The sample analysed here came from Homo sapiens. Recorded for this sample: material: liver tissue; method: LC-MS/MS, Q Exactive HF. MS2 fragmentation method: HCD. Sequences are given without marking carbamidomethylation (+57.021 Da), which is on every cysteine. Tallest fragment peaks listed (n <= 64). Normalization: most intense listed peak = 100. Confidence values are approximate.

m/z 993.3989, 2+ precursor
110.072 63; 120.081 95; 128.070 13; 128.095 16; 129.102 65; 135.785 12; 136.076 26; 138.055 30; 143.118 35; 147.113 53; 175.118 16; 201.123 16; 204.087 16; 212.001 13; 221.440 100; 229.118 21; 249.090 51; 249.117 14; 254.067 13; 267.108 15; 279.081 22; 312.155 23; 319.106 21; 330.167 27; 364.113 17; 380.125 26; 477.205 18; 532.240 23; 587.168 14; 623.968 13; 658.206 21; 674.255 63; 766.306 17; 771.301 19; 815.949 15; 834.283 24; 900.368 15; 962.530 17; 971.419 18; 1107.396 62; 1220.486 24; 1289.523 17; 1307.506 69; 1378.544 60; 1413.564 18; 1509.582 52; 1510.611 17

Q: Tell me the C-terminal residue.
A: Threonine (T).

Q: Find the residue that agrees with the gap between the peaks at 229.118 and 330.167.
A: The step is 101.049; threonine (T) has residue mass 101.048 and matches it.

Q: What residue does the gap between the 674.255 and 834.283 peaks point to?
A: Between the peaks lies a gap of 160.028, matching cysteine (C) with carbamidomethylation, for which the residue mass is 160.031.

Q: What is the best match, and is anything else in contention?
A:
1) LDTM[Oxidation]MASLLCCHEACGT, probability 0.98

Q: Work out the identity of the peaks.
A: 674.26 y6 | 834.28 y7 | 1107.40 y9 | 1220.49 y10 | 1307.51 y11 | 1378.54 y12 | 1509.58 y13 | 229.12 b2 | 330.17 b3 | 477.21 b4 | 766.31 b7 | 319.11 y3-H2O | 1289.52 y11-H2O | 312.16 b3-H2O | 201.12 a2 | 249.09 internal TM[Oxidation] | 267.11 internal HE | 279.08 internal M[Oxidation]M | 364.11 internal DTM[Oxidation] | 587.17 internal CCHE | 110.07 immonium H

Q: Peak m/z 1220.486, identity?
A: You are looking at y10 at m/z 1220.486, which corresponds to the last 10 residues (LLCCHEACGT), charge 1+.

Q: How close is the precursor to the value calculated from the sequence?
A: With a calculated m/z of 993.3983, the error comes to +0.6 ppm.